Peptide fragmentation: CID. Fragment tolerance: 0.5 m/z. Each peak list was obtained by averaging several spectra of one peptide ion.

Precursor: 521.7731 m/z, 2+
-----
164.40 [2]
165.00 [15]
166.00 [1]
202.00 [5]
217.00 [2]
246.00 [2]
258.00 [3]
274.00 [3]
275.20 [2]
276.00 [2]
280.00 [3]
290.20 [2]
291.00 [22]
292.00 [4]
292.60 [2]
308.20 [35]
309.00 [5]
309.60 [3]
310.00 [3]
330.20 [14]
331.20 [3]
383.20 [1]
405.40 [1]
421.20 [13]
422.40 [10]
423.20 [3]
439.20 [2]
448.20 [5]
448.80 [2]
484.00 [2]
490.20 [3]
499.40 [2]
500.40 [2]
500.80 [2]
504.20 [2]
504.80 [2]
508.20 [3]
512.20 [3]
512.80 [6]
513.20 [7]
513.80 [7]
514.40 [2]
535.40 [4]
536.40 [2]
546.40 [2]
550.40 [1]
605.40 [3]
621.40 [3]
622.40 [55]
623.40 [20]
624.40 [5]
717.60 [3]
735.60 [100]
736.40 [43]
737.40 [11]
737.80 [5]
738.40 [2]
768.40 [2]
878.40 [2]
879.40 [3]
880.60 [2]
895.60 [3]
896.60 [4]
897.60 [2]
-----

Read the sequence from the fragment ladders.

Neutral precursor mass: 1041.532 Da, from m/z 521.7731 at charge 2+.

y series, C-terminal end first, starting from the mass of water plus a proton (19.018):
y? 535.40: +516.38 = a gap, not read here
y? 622.40: +87.00 = S
y? 735.60: +113.20 = L/I
y? 895.60: +160.00 = a mass that would fit C + G
MH+ minus the last y ion: 146.94 = F

b series, read from the N-terminus, starting from a proton (1.007):
b? 308.20: +307.19 = a gap, not read here
b? 421.20: +113.00 = L/I
b? 508.20: +87.00 = S
b? 621.40: +113.20 = L/I
b? 768.40: +147.00 = F
b? 896.60: +128.20 = K/Q
The gap from the last b ion to the whole peptide (MH+, less water) is 127.93, which corresponds to K/Q

So far the sequence reads F[160.00 Da]LSLF(K/Q)(K/Q), with masses in place of the unread parts. L = Leu or Ile.

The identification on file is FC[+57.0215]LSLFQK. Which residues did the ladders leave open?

Gap 160.00 -> C[+57.0215] (160.031)
The whole peptide comes to 1041.532 Da, against 1041.532 measured.

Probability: 99%
Peak identities: b2-H2O (290.20), b2 (308.20), b3 (421.20), b4-H2O (490.20), b4 (508.20), y4 (535.40), y5-NH3 (605.40), b5 (621.40), y5 (622.40), y5 iso1 (623.40), y6-H2O (717.60), y6 (735.60), y6 iso1 (736.40), b6 (768.40), b7-NH3 (879.40), b7-NH3 iso1 (880.60), y7 (895.60), b7 (896.60), b7 iso1 (897.60)